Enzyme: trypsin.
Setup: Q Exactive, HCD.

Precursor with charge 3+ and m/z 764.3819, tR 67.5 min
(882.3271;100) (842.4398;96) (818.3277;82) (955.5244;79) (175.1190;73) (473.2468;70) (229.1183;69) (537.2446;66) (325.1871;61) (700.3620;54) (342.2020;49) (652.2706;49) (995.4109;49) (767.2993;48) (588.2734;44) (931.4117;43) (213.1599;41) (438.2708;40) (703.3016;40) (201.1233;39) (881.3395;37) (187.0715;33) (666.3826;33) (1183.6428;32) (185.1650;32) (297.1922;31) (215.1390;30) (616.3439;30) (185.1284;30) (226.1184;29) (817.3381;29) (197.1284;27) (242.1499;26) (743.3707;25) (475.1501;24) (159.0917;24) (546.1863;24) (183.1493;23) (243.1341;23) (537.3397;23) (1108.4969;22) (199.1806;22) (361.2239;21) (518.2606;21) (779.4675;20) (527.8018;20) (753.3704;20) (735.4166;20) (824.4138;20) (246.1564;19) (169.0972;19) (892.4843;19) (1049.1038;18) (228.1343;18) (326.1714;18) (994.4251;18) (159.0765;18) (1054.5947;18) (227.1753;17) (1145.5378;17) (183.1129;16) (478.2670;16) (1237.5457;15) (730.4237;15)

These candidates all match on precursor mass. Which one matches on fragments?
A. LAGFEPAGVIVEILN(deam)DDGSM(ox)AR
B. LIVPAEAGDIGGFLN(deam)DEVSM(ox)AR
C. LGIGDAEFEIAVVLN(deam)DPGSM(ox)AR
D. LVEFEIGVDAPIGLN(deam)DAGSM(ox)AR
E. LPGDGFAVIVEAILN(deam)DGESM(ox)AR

A, namely LAGFEPAGVIVEILN(deam)DDGSM(ox)AR.

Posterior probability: 98%
Fragment assignments: 175.12 is y(1), 185.13 is b(2), 226.12 is internal PAG, 228.13 is internal AGV, 242.15 is b(3), 246.16 is y(2), 325.19 is internal PAGV, 342.20 is internal IVE, 438.27 is internal PAGVI, 473.25 is y(5)-CH4SO, 518.26 is b(5), 537.24 is y(5), 537.34 is internal PAGVIV, 588.27 is y(6)-CH4SO, 652.27 is y(6), 703.30 is y(7)-CH4SO, 743.37 is b(8), 767.30 is y(7), 818.33 is y(8)-CH4SO, 842.44 is b(9), 882.33 is y(8), 931.41 is y(9)-CH4SO, 955.52 is b(10), 995.41 is y(9), 1054.59 is b(11), 1108.50 is y(10), 1183.64 is b(12), 1237.55 is y(11)